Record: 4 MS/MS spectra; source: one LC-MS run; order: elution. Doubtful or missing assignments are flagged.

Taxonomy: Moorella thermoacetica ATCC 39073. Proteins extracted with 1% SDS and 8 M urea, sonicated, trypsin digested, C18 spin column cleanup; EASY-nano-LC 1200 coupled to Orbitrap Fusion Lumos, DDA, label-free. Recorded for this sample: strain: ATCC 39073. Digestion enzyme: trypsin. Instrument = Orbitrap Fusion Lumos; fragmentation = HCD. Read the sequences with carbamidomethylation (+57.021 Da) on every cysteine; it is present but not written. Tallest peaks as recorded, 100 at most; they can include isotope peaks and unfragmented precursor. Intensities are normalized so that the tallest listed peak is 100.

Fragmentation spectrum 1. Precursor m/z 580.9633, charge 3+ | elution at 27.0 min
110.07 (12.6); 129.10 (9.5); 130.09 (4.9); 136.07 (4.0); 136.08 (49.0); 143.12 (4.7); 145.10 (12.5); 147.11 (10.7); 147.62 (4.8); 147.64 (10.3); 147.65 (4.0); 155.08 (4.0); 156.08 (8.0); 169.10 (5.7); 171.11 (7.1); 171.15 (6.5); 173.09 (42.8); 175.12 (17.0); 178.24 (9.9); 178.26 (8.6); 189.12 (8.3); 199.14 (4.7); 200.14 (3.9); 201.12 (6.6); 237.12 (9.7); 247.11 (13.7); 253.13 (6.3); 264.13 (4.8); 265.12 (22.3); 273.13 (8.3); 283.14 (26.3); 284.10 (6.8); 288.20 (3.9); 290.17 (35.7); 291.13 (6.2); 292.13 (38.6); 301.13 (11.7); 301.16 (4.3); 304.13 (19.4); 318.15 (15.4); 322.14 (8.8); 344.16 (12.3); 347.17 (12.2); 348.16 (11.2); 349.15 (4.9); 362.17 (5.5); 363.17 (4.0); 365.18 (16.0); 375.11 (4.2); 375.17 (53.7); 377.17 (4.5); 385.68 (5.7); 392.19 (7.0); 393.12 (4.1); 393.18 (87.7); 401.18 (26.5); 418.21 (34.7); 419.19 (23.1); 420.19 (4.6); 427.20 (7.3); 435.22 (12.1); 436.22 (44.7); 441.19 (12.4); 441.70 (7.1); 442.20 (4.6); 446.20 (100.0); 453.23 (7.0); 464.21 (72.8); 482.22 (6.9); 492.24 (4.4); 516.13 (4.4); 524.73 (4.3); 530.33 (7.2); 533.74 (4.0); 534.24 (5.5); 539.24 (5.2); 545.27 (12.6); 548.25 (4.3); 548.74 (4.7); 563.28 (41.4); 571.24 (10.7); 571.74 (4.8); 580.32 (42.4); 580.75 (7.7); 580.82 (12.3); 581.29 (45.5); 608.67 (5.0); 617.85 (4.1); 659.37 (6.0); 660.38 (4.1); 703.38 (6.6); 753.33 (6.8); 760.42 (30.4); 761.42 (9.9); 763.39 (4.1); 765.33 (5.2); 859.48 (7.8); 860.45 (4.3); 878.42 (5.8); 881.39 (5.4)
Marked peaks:
110.07 imm(H)
175.12 y1
288.20 y2
377.17 b6(2+)
441.19 b7(2+)
441.70 b7(2+) isotope
442.20 b7(2+) 2nd isotope
482.22 b8-NH3(2+)
530.33 y4
534.24 b4-H2O
659.37 y5
660.38 y5 isotope
753.33 b6
760.42 y6
761.42 y6 isotope
859.48 y7
881.39 b7
Ranking: {"ERHESNQVTEELIR picked at isotope +1": "favoured, 75%"}

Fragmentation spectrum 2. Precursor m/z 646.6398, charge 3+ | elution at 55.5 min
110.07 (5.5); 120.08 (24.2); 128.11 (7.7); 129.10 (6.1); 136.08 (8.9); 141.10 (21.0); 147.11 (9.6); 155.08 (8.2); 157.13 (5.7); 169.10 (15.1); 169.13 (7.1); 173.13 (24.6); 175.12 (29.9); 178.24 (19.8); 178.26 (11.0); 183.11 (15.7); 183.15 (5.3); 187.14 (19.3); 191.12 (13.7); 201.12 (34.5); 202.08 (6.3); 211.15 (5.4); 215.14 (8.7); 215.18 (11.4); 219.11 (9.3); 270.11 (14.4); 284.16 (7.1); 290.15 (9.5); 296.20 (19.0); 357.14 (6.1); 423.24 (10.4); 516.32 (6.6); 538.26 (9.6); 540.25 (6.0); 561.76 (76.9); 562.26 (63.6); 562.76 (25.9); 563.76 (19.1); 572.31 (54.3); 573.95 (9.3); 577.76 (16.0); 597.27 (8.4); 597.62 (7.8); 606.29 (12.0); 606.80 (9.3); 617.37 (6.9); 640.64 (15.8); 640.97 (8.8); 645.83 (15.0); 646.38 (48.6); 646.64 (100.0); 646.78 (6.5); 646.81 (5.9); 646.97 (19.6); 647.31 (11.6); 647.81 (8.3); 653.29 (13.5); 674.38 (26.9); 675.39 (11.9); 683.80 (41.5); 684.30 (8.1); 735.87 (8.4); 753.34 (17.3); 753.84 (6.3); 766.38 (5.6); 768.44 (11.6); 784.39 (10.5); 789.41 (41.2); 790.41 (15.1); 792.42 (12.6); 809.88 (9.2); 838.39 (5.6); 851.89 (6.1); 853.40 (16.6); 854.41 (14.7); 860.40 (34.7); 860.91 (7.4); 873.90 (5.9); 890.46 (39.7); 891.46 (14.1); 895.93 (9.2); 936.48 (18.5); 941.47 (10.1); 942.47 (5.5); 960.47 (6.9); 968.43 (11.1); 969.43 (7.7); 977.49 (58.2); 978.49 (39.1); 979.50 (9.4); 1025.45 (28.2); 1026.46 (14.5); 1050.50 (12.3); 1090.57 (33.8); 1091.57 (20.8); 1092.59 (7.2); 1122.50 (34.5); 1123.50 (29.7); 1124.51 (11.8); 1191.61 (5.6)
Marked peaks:
120.08 imm(F)
175.12 y1
191.12 a2
219.11 b2
540.25 y16(3+)
572.31 y6
597.62 y18(3+)
640.64 prec-H2O(3+)
640.97 prec-NH3(3+)
646.64 prec(3+)
646.97 prec(3+) isotope
647.31 prec(3+) 2nd isotope
753.34 y15(2+)
753.84 y15(2+) isotope
766.38 y8-H2O
784.39 y8
809.88 y16(2+)
851.89 y17-NH3(2+)
860.40 y17(2+)
895.93 y18(2+)
Ranking: {"FATLAVQAGQEPDPATGAR, carrying a calcium ion in place of two protons (+37.947 Da) at an undetermined site": "uncertain, 40%"}

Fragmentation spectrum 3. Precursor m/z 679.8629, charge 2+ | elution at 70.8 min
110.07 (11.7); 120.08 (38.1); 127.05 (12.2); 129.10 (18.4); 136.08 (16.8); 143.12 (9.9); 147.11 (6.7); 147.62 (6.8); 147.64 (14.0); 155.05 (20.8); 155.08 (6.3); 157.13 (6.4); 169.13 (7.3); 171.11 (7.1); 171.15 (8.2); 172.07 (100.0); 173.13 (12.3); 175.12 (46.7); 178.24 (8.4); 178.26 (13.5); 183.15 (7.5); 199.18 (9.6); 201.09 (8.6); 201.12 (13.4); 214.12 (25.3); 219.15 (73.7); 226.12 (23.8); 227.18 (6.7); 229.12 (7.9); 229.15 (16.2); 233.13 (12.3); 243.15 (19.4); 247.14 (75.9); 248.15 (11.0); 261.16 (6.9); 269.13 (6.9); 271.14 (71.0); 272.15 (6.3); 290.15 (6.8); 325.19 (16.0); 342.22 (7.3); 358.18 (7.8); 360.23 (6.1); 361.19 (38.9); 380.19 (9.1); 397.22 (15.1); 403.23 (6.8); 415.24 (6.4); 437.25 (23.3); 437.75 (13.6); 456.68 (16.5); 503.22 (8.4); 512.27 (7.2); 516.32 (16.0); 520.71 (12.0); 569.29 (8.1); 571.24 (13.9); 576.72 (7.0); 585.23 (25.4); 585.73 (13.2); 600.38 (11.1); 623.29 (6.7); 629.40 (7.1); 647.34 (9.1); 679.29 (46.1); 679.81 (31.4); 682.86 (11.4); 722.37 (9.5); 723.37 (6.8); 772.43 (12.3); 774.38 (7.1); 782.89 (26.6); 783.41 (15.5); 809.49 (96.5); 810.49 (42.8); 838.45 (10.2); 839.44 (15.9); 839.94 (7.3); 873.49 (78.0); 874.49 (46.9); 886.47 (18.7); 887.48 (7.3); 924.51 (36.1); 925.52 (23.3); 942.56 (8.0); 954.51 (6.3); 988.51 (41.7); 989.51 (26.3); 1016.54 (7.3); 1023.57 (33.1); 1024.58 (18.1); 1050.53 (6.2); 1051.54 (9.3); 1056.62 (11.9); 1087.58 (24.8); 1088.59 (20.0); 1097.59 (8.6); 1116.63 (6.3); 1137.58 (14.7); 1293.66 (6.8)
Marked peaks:
155.05 b2-NH3
172.07 b2
175.12 y1
243.15 a3
271.14 b3
272.15 b3 isotope
290.15 y2
358.18 int(PM[Oxidation]I)
403.23 y3
437.25 y7(2+)
437.75 y7(2+) isotope
516.32 y4
629.40 y5
809.49 y7-CH4SO
810.49 y7-CH4SO isotope
873.49 y7
874.49 y7 isotope
924.51 y8-CH4SO
925.52 y8-CH4SO isotope
988.51 y8
989.51 y8 isotope
1051.54 b10-NH3
1087.58 y9
Ranking: {"GNVVDPM[Oxidation]ILIDR picked at isotope +1": "secure, 99%"}

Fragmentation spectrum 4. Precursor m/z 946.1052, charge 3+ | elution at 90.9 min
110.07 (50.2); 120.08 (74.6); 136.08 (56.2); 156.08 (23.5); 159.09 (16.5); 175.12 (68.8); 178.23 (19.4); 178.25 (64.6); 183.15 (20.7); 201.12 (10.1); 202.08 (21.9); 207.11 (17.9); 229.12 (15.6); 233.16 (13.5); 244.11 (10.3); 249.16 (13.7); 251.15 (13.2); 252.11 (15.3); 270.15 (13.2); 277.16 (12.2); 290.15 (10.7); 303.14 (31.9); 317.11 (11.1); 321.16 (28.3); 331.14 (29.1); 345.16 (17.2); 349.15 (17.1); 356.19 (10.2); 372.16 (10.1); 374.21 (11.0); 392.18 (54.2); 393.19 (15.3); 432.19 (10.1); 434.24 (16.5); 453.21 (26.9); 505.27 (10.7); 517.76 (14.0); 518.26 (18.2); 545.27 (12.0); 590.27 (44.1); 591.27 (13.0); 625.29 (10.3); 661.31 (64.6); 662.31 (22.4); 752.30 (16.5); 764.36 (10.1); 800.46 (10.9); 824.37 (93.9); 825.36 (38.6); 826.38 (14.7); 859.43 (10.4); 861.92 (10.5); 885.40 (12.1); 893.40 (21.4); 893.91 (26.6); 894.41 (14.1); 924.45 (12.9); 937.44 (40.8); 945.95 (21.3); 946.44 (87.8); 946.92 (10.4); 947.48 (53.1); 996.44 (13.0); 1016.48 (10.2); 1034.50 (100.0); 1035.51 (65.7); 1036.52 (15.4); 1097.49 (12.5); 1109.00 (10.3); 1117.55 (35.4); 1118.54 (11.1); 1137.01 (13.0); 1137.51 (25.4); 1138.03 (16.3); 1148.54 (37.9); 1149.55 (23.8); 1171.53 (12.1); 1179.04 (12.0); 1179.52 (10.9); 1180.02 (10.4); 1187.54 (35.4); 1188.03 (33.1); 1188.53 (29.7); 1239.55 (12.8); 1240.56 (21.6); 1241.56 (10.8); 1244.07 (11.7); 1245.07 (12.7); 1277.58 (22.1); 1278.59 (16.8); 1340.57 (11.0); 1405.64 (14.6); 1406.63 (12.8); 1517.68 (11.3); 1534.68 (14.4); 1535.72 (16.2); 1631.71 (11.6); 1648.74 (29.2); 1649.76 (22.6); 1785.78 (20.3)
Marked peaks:
110.07 imm(H)
120.08 imm(F)
136.08 imm(Y)
159.09 imm(W)
175.12 y1
202.08 b3
244.11 int(GW)
249.16 int(LY-CO)
251.15 int(LH)
252.11 int(HN)
277.16 int(LY)
290.15 y2
321.16 a4
331.14 b4-H2O
345.16 int(TGW)
349.15 b4
453.21 y3
517.76 y8(2+)
518.26 y8(2+) isotope
545.27 b6-H2O
590.27 y4
591.27 y4 isotope
661.31 y5
662.31 y5 isotope
824.37 y6
893.40 y14(2+)
937.44 b9
1016.48 y8-H2O
1034.50 y8
1035.51 y8 isotope
1036.52 y8 2nd isotope
1137.01 y18(2+)
1137.51 y18(2+) isotope
1148.54 y9
1149.55 y9 isotope
1179.04 y19-NH3(2+)
1187.54 y19(2+)
1244.07 y20(2+)
1277.58 y10
1278.59 y10 isotope
1405.64 y11
1517.68 y12-NH3
1534.68 y12
1631.71 y13-NH3
1648.74 y13
1785.78 y14
Ranking: {"GGSFLTGWMLHNEQENPLYAHYDR picked at isotope +1": "secure, 99%"}